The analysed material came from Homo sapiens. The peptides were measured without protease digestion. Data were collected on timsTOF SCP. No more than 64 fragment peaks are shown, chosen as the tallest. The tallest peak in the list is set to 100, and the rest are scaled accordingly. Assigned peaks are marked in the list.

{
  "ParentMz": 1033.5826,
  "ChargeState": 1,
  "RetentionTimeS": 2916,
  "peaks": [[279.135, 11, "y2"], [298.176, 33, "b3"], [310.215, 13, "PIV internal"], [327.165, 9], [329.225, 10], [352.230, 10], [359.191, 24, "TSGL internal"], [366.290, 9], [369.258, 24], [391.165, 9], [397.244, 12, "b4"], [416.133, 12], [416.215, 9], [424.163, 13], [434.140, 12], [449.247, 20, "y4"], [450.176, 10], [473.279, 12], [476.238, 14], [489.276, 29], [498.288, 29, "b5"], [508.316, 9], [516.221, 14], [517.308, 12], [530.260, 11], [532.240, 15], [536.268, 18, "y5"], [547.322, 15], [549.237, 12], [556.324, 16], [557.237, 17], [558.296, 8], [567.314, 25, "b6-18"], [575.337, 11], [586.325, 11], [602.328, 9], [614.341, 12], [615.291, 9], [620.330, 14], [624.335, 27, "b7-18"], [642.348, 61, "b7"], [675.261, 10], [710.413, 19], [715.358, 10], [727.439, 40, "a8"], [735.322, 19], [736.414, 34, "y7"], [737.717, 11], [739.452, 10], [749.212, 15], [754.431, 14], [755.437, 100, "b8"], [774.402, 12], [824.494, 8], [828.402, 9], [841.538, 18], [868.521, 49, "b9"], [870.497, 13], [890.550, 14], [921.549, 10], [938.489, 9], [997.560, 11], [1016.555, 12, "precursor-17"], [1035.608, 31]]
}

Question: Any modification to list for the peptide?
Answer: Yes, the peptide bears oxidation on M10.

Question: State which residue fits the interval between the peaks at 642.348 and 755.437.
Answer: Peak-to-peak difference 113.089; matches leucine or isoleucine (L/I), residue mass 113.084.

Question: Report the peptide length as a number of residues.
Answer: Number of residues: 10.

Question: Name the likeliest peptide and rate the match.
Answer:
1) SPIVTSGLIM(ox) (99%)

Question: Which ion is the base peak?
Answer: Ion b8 is the peak at m/z 755.437: the first 8 residues (SPIVTSGL), charge 1+.

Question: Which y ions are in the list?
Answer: y2, y4, y5 and y7.